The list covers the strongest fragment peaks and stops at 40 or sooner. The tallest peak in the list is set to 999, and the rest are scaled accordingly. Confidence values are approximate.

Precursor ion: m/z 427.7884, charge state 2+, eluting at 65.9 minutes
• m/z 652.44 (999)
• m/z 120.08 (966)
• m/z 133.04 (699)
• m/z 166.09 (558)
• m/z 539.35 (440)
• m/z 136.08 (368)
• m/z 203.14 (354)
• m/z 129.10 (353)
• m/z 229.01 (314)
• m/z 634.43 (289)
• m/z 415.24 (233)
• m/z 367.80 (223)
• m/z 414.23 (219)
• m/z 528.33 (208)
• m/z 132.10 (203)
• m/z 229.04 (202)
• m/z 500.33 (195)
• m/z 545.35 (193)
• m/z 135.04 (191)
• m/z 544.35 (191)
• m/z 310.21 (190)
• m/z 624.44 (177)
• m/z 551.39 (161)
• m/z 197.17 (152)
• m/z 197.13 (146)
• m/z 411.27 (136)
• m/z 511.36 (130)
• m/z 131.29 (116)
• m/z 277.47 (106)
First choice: KLTPVLLA, good, 90%
Theoretical neutral mass: 853.5637 Da; Precursor error: -1.7 ppm; Backbone bonds with an ion: 2 of 7; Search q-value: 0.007; Protein match: Dynactin subunit 2 (DCTN2, Q13561); Position in protein: 132-139; Measured neutral mass: 853.562 Da; Order taken from the database: K1-V5, L7-A8
Fragment ions: 203.14 [y_2] | 310.21 [internal PVL] | 511.36 [a_5] | 539.35 [b_5] | 634.43 [b_6-H2O] | 652.44 [b_6]

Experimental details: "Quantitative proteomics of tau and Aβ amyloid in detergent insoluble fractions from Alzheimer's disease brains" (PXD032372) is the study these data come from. Taxon: Homo sapiens. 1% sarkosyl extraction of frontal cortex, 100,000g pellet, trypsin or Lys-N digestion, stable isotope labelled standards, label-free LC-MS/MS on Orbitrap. Recorded for this sample: material: frontal cortex; clinical group: Alzheimer's disease. Digest: Lys-N. Spectra were acquired by HCD fragmentation; the instrument was Orbitrap Eclipse.